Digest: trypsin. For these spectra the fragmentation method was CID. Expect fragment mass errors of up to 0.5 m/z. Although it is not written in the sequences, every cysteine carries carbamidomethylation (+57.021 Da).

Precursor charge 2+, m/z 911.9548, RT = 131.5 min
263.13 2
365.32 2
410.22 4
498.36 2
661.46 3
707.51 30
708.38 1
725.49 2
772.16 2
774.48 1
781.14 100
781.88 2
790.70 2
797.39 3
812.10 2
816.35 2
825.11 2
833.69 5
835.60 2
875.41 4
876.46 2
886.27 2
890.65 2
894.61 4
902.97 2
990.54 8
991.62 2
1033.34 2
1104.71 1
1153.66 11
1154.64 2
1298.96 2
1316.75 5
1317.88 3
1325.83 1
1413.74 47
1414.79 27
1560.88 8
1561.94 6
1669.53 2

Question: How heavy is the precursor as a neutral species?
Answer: Subtract 1.00728 from the m/z and multiply the result by 2: 1821.895 Da.

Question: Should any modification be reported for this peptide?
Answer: Yes; a heavy SILAC label on K14.

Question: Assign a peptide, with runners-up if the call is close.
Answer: YVFPYYDTLYTLEK[+8.0142]
Reliability: secure, 99%

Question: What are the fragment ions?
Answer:
410.22: b3
498.36: y4
661.46: y5
707.51: y11^2+
774.48: y6
781.14: y12^2+
875.41: y7
876.46: y7 isotope
990.54: y8
991.62: y8 isotope
1153.66: y9
1154.64: y9 isotope
1316.75: y10
1317.88: y10 isotope
1413.74: y11
1414.79: y11 isotope
1560.88: y12
1561.94: y12 isotope

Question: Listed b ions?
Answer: b3.